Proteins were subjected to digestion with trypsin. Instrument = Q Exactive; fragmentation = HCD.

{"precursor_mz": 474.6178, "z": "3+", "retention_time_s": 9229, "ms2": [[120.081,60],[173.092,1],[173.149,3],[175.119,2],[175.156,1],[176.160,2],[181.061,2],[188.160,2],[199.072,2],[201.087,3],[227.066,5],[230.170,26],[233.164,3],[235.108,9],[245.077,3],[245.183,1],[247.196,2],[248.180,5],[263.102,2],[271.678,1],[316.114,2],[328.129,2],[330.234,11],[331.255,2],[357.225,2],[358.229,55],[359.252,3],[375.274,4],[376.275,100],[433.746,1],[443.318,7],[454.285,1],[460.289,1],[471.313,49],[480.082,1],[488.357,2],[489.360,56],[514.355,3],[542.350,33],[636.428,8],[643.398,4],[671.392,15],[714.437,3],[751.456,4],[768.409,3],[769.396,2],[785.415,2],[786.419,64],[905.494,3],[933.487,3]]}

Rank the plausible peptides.
[+229.1629]-QLAEDFLK[+229.1629] (99%)

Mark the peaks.
376.275 y1
489.360 y2
245.183 y2++
636.428 y3
751.456 y4
358.229 b1
471.313 b2
542.350 b3
671.392 b4
786.419 b5
933.487 b6
359.252 y1-NH3
454.285 b2-NH3
768.409 b5-H2O
769.396 b5-NH3
330.234 a1
443.318 a2
514.355 a3
643.398 a4
905.494 a6
173.092 int. AE-CO
201.087 int. AE
227.066 int. ED-H2O
235.108 int. DF-CO
245.077 int. ED
263.102 int. DF
316.114 int. AED
120.081 imm. F
230.170 tag ion

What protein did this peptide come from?
Probable ATP-dependent RNA helicase DDX5 (DDX5, P17844), residues 288 to 295.